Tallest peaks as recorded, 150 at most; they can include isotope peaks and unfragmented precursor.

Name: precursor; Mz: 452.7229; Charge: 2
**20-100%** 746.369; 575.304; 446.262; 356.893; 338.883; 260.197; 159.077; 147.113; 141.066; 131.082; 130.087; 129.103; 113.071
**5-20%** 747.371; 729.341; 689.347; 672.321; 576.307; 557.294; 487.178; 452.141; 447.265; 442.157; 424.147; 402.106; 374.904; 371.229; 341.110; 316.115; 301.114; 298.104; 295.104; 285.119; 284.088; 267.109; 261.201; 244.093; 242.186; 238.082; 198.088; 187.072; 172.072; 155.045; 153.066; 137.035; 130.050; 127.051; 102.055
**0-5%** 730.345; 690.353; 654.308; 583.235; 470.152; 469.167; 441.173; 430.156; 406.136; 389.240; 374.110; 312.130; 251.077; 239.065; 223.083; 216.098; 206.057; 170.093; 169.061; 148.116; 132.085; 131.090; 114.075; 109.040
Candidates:
  GTGNEGQ(+0.98)LK | 99%
PTMs: deamidation on Q7
Molecular formula: C36H61N11O16
Error: +1.6 ppm
Bond coverage: 7 of 8
Neutral mass: 903.431 Da
Order not fixed by the main ion series: G1-T2
Annotation: 102.055 [E immonium]; 129.103 [y_1-18]; 130.087 [y_1-17]; 131.082 [a_2]; 131.090 [y_1-17 13C]; 132.085 [a_2 13C]; 141.066 [b_2-18]; 147.113 [y_1]; 148.116 [y_1 13C]; 159.077 [b_2]; 169.061 [internal-EG-18]; 172.072 [internal-GN]; 187.072 [internal-EG]; 198.088 [b_3-18]; 216.098 [b_3]; 242.186 [y_2-18]; 244.093 [internal-NE]; 260.197 [y_2]; 261.201 [y_2 13C]; 298.104 [internal-EGQ(+0.98)-18]; 301.114 [internal-GNE]; 312.130 [b_4-18]; 316.115 [internal-EGQ(+0.98)]; 371.229 [y_3-18]; 389.240 [y_3]; 430.156 [internal-NEGQ(+0.98)]; 441.173 [b_5-18]; 442.157 [b_5-17]; 446.262 [y_4]; 447.265 [y_4 13C]; 557.294 [y_5-18]; 575.304 [y_5]; 576.307 [y_5 13C]; 672.321 [y_6-17]; 689.347 [y_6]; 690.353 [y_6 13C]; 729.341 [y_7-17]; 730.345 [y_7-17 13C]; 746.369 [y_7]; 747.371 [y_7 13C]

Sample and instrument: Sample species: Rattus norvegicus. The sample: method: nanoLC-MS/MS, data-dependent acquisition, label-free. Protease: trypsin.